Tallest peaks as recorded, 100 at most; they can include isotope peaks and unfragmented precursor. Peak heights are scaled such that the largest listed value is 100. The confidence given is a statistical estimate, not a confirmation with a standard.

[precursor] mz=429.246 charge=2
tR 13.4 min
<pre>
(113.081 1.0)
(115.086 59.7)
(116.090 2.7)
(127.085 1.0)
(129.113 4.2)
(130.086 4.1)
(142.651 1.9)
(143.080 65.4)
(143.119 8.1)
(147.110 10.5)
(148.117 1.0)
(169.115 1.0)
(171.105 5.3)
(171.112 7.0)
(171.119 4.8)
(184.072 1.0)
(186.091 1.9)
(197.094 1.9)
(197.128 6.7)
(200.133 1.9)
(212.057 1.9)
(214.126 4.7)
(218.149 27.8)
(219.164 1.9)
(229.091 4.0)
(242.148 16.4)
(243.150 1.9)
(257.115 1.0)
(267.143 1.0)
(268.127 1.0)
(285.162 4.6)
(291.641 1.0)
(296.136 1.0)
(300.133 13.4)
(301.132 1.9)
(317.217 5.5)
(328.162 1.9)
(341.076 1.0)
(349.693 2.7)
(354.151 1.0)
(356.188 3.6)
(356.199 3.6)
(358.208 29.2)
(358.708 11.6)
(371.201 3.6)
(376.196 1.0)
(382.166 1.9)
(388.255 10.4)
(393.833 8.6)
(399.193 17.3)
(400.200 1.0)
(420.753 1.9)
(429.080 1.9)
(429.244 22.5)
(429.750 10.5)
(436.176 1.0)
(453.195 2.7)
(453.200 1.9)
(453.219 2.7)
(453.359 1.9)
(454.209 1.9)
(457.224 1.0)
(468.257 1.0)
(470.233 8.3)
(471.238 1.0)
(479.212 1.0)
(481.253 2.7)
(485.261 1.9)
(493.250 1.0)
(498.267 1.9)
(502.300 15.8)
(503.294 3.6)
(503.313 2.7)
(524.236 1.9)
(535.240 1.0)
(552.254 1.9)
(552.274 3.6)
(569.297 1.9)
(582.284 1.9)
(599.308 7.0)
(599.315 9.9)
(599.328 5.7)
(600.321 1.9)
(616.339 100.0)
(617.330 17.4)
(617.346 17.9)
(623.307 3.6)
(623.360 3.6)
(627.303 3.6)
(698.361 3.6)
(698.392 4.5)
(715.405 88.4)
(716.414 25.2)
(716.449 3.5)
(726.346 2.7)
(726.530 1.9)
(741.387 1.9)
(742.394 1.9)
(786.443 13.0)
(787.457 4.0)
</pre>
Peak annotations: 147.11 y1 +K, 218.15 y2 +A, 317.22 y3 +V, 388.26 y4 +A, 502.30 y5 +N, 616.34 y6 +N, 715.41 y7 +V, 358.21 y7^2, 786.44 y8 +A, 143.08 b2 +AA, 242.15 b3 +V, 356.19 b4 +N, 470.23 b5 +N, 130.09 y1-NH3, 485.26 y5-NH3, 599.32 y6-NH3, 698.39 y7-NH3, 349.69 y7-NH3^2, 453.20 b5-NH3, 524.24 b6-NH3, 623.31 b7-NH3, 115.09 a2, 429.24 p^2, 143.12 int(AV-CO), 171.11 int(AV), 229.09 int(NN), 300.13 int(NNA), 328.16 int(VNN), 399.19 int(AVNN), 116.09 a2 iso1, 243.15 b3 iso1, 301.13 int(NNA) iso1, 358.71 y7^2 iso1, 400.20 int(AVNN) iso1, 429.75 p^2 iso1, 471.24 b5 iso1, 503.29 y5 iso1, 600.32 y6-NH3 iso1, 617.35 y6 iso1, 716.41 y7 iso1, 787.46 y8 iso1
Putative peptide: AAVNNAVAK
Match confidence: 0.99
Lower-ranked matches: none
Elemental formula: C36H64N12O12
Calculated mass: 856.4767 Da
Cleavages seen: 8 of 8

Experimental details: Organism(s): Vitis vinifera. The sample: material: leaf apoplastic fluid; extract: apoplastic proteins, methanol/ammonium acetate precipitated, in-gel trypsin digest. Digest: trypsin. The instrument used was TripleTOF 6600.